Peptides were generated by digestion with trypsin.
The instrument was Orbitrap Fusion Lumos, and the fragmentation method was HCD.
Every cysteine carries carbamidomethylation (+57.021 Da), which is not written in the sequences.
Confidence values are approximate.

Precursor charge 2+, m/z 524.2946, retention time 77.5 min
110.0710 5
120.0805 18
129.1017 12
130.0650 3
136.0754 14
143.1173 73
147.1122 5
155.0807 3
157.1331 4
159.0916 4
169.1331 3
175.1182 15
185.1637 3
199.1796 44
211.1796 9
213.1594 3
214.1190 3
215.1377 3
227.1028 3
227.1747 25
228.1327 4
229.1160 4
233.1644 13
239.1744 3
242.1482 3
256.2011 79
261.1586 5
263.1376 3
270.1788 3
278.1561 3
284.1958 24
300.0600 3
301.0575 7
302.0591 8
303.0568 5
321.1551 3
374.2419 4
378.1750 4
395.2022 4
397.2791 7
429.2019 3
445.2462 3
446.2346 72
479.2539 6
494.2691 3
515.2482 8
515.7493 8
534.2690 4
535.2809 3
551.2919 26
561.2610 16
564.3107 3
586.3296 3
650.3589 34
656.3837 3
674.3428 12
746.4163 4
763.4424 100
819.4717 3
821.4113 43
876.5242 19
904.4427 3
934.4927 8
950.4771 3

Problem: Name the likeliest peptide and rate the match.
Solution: {"ILFIDPSSR": "99%"}

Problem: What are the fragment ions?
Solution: 175.1182 y1 | 446.2346 y4 | 561.2610 y5 | 674.3428 y6 | 821.4113 y7 | 934.4927 y8 | 227.1747 b2 | 374.2419 b3 | 199.1796 a2 | 120.0805 immonium F

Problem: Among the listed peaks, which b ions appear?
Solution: b2 and b3.

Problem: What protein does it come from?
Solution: rRNA biogenesis protein RRP5 (RRP5, F4J8K6), residues 369 to 377; the same sequence is also encoded elsewhere (other genes: 4).

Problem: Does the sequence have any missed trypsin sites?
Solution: Missed sites: 0.